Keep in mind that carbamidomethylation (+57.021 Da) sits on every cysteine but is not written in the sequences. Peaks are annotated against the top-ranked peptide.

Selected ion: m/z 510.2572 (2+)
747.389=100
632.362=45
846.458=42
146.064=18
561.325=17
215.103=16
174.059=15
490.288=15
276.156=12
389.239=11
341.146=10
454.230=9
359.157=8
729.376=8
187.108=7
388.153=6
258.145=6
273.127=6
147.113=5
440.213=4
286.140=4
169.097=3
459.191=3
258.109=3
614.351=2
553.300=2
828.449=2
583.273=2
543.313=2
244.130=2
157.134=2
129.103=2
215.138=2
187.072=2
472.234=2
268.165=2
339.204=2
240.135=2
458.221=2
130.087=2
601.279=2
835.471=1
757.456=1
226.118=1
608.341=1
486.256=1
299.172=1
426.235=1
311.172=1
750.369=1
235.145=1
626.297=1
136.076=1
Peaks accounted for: y1 +K at 147.11; y2 +E at 276.16; y3 +I at 389.24; y4 +T at 490.29; y5 +A at 561.33; y6 +A at 632.36; y7 +D at 747.39; y8 +V at 846.46; b1 +(ac)-M at 174.06; b2 +V at 273.13; b3 +D at 388.15; b4 +A at 459.19; y1-H2O at 129.10; y1-NH3 at 130.09; y2-H2O at 258.15; y5-H2O at 543.31; y6-H2O at 614.35; y7-H2O at 729.38; y8-H2O at 828.45; a1 at 146.06; int. DA at 187.07; int. VD-CO at 187.11; int. VD at 215.10; int. TI at 215.14; int. AAT-H2O at 226.12; int. AAT at 244.13; int. DAA at 258.11; int. VDA at 286.14; int. DAAT at 359.16
Assignment: (ac)-MVDAATIEK
Certainty: 99%
Alternative assignments: none
Modified residues: acetylation on the N-terminus; Molecular formula: C43H74N10O16S; Explained intensity: 87%; Backbone bonds with an ion: 8 of 8; Residues the ladder does not order: none

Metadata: The study covers Spodoptera frugiperda and Trichoplusia ni. Sample conditions: strain: High Five; material: cells; extract: tryptic peptides, high pH reversed-phase prefractionated; method: MaxQuant Andromeda peak list, HCD FTMS. The enzyme used for digestion was trypsin. Peaks come from MaxQuant's processed lists, in which most multiply charged fragments are given as 1+.